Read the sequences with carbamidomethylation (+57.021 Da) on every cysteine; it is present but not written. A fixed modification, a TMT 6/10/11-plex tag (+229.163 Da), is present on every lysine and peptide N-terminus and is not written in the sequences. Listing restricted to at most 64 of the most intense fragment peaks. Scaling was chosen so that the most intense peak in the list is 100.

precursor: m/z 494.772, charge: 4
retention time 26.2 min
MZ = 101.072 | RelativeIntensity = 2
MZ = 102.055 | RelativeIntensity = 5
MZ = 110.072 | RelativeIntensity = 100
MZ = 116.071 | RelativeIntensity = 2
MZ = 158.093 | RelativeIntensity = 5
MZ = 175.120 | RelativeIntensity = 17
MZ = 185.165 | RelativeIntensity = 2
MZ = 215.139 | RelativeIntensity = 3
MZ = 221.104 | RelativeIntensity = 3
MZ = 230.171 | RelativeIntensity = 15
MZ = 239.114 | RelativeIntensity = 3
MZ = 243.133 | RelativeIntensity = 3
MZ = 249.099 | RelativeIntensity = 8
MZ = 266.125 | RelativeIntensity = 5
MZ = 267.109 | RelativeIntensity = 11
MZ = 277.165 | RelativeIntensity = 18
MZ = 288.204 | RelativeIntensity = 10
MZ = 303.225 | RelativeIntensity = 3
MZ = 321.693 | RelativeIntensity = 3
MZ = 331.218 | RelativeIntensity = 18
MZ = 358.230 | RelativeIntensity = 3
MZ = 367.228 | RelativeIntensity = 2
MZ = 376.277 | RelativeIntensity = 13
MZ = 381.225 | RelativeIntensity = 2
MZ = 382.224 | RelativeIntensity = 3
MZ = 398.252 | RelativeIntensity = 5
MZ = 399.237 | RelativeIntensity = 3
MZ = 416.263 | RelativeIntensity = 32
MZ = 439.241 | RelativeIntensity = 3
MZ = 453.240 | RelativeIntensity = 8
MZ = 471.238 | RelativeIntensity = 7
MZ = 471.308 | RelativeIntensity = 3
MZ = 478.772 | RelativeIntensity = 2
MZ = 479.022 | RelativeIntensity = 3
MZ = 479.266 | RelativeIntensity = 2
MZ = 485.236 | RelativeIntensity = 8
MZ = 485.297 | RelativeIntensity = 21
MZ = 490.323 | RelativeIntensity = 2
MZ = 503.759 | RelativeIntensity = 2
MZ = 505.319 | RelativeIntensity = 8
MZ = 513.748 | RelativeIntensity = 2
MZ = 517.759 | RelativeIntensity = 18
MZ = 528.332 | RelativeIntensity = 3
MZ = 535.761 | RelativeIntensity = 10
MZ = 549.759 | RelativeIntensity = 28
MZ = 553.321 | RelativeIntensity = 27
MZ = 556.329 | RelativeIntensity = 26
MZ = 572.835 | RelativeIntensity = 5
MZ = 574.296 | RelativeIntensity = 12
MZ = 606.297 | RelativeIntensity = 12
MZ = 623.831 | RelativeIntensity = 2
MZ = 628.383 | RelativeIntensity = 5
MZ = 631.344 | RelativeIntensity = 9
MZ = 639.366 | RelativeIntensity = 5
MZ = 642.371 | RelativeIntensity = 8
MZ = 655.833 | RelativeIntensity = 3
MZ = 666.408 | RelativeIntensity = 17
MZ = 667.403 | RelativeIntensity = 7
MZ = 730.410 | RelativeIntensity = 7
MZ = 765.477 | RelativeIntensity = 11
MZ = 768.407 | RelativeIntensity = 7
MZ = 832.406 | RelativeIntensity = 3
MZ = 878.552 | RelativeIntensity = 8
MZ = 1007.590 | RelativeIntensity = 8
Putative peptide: TPGAM(+15.99)EHELVLHQLR
ID confidence: 99%
Modified residues: oxidation on M5
Calculated mass: 1975.0512 Da
Share of listed intensity explained: 76%
Cleavages seen: 12 of 14
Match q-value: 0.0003
Measured neutral mass: 1975.059 Da
Order not fixed by the main ion series: P2-G3, M5-E6
Interpreted peaks:
imm Q 101.072
imm E 102.055
imm H 110.072
y1-NH3+ 158.093
y1+ 175.120
int(EL-CO) 215.139
intact tag 230.171
int(EH-CO) 239.114
int(EL) 243.133
int(EH-H2O) 249.099
int(HQ) 266.125
int(EH) 267.109
y4++ 277.165
y2+ 288.204
a1+ 303.225
b1+ 331.218
y9+++ 382.224
y3-H2O+ 398.252
y3-NH3+ 399.237
y3+ 416.263
precursor-CH4SO++++ 478.772
precursor-CH4SO++++ iso1 479.022
b7++ 485.236
b3+ 485.297
a4+ 528.332
b8++ 549.759
y4+ 553.321
b4+ 556.329
y9++ 572.835
b9++ 606.297
b5-CH4SO+ 639.366
b10++ 655.833
y5+ 666.408
y6+ 765.477
b6-CH4SO+ 768.407
b6+ 832.406
y7+ 878.552
y8+ 1007.590

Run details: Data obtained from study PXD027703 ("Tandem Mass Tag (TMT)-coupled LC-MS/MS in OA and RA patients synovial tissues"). Species: Homo sapiens. Experimental condition: run type: fraction series; material: synovial tissue; mixed groups: rheumatoid arthritis pools and osteoarthritis pools; extract: high pH reversed-phase peptide fraction. Digestion of the proteins employed trypsin. Instrument used: Q Exactive. Fragmentation used: HCD.